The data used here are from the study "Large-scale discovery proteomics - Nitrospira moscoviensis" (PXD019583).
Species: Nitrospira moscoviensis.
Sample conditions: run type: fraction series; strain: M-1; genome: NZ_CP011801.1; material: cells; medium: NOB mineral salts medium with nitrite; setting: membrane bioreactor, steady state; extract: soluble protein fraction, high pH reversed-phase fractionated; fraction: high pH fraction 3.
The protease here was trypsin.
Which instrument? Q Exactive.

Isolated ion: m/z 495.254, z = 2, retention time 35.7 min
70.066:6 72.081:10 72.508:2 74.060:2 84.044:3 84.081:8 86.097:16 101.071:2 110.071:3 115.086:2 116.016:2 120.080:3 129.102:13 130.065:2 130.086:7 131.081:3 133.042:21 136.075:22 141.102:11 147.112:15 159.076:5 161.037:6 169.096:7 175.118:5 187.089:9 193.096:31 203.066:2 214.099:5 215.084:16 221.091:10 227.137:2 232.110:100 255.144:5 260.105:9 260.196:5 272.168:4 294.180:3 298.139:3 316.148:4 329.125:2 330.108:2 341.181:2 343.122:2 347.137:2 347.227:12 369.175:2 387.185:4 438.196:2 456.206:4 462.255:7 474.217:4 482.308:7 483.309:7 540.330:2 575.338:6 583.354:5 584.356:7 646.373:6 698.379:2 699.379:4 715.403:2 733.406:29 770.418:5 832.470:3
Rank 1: GYADTPLPR 99%
Mods: none; Chemical formula: C44H68N12O14; Theoretical neutral mass: 988.4978 Da; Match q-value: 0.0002; Source protein: Uncharacterized protein (NITMOv2_4428, A0A0K2GIL4); Position in protein: 78-86; Taxon: Nitrospira moscoviensis; Neutral mass: 988.493 Da
Marked peaks: 70.066 [immonium P], 74.060 [immonium T], 86.097 [immonium L/I], 136.075 [immonium Y], 175.118 [y1], 193.096 [a2], 221.091 [b2], 255.144 [y2-NH3], 272.168 [y2], 341.181 [y6-NH3^2], 482.308 [y4], 583.354 [y5], 698.379 [y6]